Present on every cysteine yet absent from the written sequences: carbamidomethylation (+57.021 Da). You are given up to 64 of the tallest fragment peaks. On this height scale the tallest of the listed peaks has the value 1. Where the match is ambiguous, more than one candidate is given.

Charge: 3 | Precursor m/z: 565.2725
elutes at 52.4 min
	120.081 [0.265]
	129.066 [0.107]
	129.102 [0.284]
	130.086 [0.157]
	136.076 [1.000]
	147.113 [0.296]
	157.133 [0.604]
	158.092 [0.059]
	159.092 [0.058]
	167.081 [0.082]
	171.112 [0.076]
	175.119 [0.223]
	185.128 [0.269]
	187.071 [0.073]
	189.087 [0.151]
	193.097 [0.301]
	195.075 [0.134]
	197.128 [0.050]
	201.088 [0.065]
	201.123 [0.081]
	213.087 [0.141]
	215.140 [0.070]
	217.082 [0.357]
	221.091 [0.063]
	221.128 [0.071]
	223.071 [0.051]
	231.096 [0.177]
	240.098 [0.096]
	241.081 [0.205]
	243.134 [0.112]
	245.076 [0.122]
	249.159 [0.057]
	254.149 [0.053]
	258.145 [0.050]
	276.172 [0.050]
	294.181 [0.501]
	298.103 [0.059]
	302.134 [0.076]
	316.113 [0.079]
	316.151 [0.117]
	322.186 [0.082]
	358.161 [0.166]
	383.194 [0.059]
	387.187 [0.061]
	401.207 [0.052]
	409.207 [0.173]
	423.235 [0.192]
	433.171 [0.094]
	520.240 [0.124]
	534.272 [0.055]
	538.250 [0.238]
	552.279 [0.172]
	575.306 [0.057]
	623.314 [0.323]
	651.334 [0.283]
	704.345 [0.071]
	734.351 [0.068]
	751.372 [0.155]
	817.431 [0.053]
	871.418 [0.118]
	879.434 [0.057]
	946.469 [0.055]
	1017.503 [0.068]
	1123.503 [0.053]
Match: AISEVADEQQAETFR
Estimated probability: 0.99
Modifications: none
Molecular formula: C71H112N20O28
Precursor error: +0.1 ppm
Intensity explained: 31%
Species: Proteus mirabilis
Measured neutral mass: 1692.796 Da
Fragment matches:
120.081 → imm F
157.133 → a2
158.092 → y1-NH3
175.119 → y1
185.128 → b2
254.149 → b3-H2O
302.134 → internal-AET
316.151 → internal-SEV
322.186 → y2
383.194 → b4-H2O
387.187 → internal-SEVA
401.207 → b4
423.235 → y3
534.272 → y4-H2O
552.279 → y4
623.314 → y5
734.351 → y6-NH3
751.372 → y6
879.434 → y7
1123.503 → y9
Looks chimeric with: EEGYIEDFK/2 at m/z 565.26, with y1 147.113, y2 294.181, b3 316.113, y3 409.207, y4 538.250, y5 651.334, y7 871.418

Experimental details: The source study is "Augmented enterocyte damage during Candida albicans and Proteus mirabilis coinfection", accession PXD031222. The study's record names Candida albicans and Proteus mirabilis HI4320. Recorded for this sample: strain: HI4320; medium: KBM cell culture medium; treatment: none (unconditioned medium); time: 5 h. Proteolytic enzyme: trypsin. Data acquired on Q Exactive HF.